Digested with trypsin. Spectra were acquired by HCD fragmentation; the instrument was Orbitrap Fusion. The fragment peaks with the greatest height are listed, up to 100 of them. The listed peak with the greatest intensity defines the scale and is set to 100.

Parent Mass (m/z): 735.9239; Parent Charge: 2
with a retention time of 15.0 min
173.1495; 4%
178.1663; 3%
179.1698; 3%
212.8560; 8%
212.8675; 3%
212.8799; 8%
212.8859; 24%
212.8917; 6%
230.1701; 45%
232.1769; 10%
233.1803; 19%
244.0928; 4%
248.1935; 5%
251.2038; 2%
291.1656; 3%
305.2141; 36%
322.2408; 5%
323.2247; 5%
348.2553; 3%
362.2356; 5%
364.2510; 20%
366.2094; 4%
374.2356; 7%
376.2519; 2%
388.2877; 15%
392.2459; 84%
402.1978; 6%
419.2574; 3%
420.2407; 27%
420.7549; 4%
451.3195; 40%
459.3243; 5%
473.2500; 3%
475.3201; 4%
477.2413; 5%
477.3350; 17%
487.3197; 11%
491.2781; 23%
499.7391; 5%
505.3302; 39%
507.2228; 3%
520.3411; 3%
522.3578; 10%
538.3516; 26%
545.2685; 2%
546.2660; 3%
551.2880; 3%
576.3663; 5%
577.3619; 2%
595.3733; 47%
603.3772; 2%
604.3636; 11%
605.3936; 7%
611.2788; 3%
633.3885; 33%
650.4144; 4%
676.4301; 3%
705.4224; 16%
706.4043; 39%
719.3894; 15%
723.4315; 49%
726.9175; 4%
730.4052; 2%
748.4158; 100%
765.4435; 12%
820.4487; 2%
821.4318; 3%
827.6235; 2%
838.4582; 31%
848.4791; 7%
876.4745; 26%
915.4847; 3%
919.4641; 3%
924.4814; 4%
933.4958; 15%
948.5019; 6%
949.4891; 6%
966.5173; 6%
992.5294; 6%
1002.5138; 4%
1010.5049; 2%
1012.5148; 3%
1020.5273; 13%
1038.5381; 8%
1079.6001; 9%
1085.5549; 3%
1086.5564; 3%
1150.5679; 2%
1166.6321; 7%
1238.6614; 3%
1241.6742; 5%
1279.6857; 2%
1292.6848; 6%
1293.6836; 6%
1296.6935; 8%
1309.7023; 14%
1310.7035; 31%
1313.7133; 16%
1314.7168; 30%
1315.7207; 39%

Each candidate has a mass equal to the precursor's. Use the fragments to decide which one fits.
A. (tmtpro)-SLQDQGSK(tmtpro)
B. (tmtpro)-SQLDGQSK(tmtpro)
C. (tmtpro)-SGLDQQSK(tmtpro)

A = (tmtpro)-SLQDQGSK(tmtpro). How many b and y ions does each candidate match? 14 for A, 10 for B and 6 for C.

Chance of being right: 99%
Fragment assignments: 748.4158 -> b4+, 392.2459 -> b1+, 723.4315 -> y4+, 595.3733 -> y3+, 451.3195 -> y1+, 706.4043 -> y4-NH3+, 505.3302 -> b2+, 305.2141 -> whole tag, 633.3885 -> b3+, 838.4582 -> y5+, 538.3516 -> y2+, 876.4745 -> b5+, 364.2510 -> a1+, 477.3350 -> a2+, 705.4224 -> y4-H2O+, 933.4958 -> b6+, 1020.5273 -> b7+, 487.3197 -> b2-H2O+, 1079.6001 -> y7+, 848.4791 -> a5+, 605.3936 -> a3+, 949.4891 -> y6-NH3+, 966.5173 -> y6+, 992.5294 -> a7+, 948.5019 -> y6-H2O+, 726.9175 -> parent-H2O++, 244.0928 -> int. QD, 1002.5138 -> b7-H2O+, 520.3411 -> y2-H2O+, 821.4318 -> y5-NH3+, 915.4847 -> b6-H2O+, 730.4052 -> b4-H2O+, 820.4487 -> y5-H2O+, 577.3619 -> y3-H2O+